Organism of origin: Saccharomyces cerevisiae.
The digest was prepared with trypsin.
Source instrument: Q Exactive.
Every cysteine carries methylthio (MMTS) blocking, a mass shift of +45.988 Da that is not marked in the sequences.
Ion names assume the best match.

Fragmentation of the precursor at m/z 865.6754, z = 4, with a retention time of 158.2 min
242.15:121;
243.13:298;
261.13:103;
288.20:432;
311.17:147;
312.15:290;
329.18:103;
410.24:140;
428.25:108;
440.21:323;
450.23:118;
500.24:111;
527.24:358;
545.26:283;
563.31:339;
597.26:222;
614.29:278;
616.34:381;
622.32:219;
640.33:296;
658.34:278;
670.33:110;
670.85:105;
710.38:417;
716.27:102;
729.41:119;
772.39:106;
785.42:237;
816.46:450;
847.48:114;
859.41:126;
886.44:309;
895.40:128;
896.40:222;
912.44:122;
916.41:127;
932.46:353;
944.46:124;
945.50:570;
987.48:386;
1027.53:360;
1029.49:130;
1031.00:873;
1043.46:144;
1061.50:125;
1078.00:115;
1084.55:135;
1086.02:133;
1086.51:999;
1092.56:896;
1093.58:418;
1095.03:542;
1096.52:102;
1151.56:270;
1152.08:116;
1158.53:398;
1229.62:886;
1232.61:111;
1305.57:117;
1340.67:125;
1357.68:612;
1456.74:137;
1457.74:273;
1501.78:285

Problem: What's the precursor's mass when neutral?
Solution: Take the m/z, subtract 1.00728, multiply what remains by 4, and you get 3458.672 Da.

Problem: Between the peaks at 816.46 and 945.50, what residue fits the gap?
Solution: The gap amounts to 129.04; the matching residue is glutamate (E) at residue mass 129.04.

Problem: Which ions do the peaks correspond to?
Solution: y2 +IR at 288.20, y5 +AQE at 616.34, y7 +SL at 816.46, y8 +E at 945.50, y9 +F at 1092.56, y10 +H at 1229.62, y11 +Q at 1357.68, y12 +V at 1456.74, y13++ +L at 785.42, y15++ +SD at 886.44, y17++ +SD at 987.48, y18++ +S at 1031.00, y19++ +Q at 1095.03, y20++ +I at 1151.56, b2 +EI at 243.13, b5 +SQS at 545.26, b6 +I at 658.34, b7 +N at 772.39, b8 +S at 859.41, b11 +ANN at 1158.53, y11-NH3 at 1340.67, y11-H2O++ at 670.33, y19-H2O++ at 1086.02, y19-NH3++ at 1086.51, b3-H2O at 312.15, b4-H2O at 440.21, b5-H2O at 527.24, b6-H2O at 640.33, b9-H2O at 912.44, internal IQ at 242.15, internal ISQ at 329.18

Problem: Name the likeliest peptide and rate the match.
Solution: EISQSINSANNIQSSDSDLVQHFESLAQEIR (strong, 90%)

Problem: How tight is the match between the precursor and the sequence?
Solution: The calculated m/z equals 865.6710; accordingly, the error equals +5.1 ppm.

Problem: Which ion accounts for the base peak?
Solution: At m/z 1086.51 the ion is y19-NH3++, which denotes the last 19 residues (QSSDSDLVQHFESLAQEIR), charge 2+ after loss of ammonia.